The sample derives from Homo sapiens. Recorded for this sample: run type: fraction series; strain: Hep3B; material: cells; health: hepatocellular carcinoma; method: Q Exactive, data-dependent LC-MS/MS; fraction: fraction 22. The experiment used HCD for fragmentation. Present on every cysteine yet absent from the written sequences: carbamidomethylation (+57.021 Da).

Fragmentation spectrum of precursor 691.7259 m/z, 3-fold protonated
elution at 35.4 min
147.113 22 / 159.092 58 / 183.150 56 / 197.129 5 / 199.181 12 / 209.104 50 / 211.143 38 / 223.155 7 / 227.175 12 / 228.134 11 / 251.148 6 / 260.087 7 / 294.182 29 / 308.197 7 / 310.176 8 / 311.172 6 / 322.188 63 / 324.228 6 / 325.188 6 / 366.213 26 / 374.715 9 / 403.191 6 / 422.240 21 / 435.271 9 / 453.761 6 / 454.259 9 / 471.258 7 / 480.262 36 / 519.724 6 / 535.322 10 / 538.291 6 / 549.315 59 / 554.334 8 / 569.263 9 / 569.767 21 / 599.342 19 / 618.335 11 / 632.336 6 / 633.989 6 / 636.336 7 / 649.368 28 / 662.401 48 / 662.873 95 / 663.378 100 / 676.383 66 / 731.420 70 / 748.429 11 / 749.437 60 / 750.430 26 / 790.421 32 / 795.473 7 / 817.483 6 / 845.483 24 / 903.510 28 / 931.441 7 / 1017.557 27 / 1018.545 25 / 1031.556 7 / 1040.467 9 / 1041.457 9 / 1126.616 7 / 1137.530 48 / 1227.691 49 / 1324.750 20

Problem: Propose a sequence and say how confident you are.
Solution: AHILNISPPLNLNPVWFK
Confidence: 99%
Competing matches: none close

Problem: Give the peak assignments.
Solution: {"y11^2 iso1": 663.378, "y11^2": 662.873, "b7-18": 731.420, "y5": 676.383, "b3": 322.188, "b7": 749.437, "b5": 549.315, "immonium W": 159.092, "int. PL-28": 183.150, "b2": 209.104, "y10": 1227.691, "b6": 662.401, "int. PL": 211.143, "y3": 480.262, "y6": 790.421, "y2": 294.182, "int. PPLNLN": 649.368, "y7": 903.510, "y8": 1017.557, "b7-18^2": 366.213, "y1": 147.113, "int. PPLN": 422.240, "y11": 1324.750, "int. IL": 227.175, "int. IL-28": 199.181, "int. LN": 228.134, "int. PPLNL": 535.322, "b4": 435.271, "int. PPL": 308.197, "int. PLN": 325.188, "int. NPV": 311.172, "int. PV": 197.129}